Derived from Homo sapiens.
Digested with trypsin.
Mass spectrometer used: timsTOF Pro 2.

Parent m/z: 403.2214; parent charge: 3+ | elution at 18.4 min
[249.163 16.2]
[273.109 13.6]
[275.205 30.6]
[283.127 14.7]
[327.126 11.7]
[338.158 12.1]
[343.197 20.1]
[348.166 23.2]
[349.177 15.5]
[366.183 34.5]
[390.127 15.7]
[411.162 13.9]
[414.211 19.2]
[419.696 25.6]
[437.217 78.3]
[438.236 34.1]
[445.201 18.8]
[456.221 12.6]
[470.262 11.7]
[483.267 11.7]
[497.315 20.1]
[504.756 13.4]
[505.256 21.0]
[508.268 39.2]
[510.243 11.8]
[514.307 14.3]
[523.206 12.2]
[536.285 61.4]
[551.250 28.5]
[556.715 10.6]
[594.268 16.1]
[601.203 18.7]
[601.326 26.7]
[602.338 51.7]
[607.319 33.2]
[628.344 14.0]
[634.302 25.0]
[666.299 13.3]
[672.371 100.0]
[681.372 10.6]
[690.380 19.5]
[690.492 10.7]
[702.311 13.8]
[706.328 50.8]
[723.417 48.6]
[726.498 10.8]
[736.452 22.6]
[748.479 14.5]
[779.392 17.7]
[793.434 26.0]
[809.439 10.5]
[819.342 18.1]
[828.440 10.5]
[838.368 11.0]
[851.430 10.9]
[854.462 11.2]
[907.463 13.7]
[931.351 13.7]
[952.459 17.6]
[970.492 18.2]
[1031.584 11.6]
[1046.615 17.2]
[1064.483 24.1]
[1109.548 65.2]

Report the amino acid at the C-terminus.
K = lysine.

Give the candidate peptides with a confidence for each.
HVEAVAYYKK
Certainty: high
Other contenders: none

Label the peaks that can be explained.
275.205 -> y2, 348.166 -> b3-18, 366.183 -> b3, 437.217 -> b4, 536.285 -> b5, 601.326 -> y4, 607.319 -> b6, 672.371 -> y5